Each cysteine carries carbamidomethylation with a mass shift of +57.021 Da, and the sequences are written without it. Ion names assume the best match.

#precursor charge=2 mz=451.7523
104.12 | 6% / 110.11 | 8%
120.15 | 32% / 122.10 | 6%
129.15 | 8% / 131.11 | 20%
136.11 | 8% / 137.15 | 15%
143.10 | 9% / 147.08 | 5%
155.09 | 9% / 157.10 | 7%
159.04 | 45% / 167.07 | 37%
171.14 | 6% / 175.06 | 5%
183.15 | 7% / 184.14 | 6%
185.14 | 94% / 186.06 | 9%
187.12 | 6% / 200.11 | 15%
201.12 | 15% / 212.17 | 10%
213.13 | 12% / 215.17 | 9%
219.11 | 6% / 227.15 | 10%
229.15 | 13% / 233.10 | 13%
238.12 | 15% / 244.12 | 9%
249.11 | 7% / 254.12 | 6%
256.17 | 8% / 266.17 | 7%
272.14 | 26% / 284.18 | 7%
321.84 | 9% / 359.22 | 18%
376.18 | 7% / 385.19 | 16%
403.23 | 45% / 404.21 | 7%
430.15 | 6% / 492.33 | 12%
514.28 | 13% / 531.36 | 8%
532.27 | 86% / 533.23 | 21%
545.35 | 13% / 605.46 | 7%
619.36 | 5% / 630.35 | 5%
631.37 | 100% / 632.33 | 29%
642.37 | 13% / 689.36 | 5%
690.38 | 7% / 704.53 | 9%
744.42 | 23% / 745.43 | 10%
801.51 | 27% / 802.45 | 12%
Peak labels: 185.14: y1 +R[+10.0083], 256.17: y2 +A, 403.23: y3 +F, 532.27: y4 +E, 631.37: y5 +V, 744.42: y6 +L, 801.51: y7 +G, 159.04: b2 +TG, 272.14: b3 +L, 167.07: y1-H2O, 238.12: y2-H2O, 385.19: y3-H2O, 514.28: y4-H2O, 254.12: b3-H2O, 630.35: b6-NH3, 131.11: a2, 244.12: a3, 619.36: a6, 690.38: a7, 120.15: F immonium, 404.21: y3 iso1, 533.23: y4 iso1, 632.33: y5 iso1, 745.43: y6 iso1, 802.45: y7 iso1
First choice: TGLVEFAR[+10.0083]
ID confidence: 99%
Mods: a heavy SILAC label on R8
Chemical formula: C34[13C]6H65N7[15N]4O12
Explained intensity: 67%
Measured neutral mass: 901.490 Da
Residues the ladder does not order: none

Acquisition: Species: Homo sapiens. Instrument of acquisition: Orbitrap Fusion. Fragment tolerance: 0.5 m/z.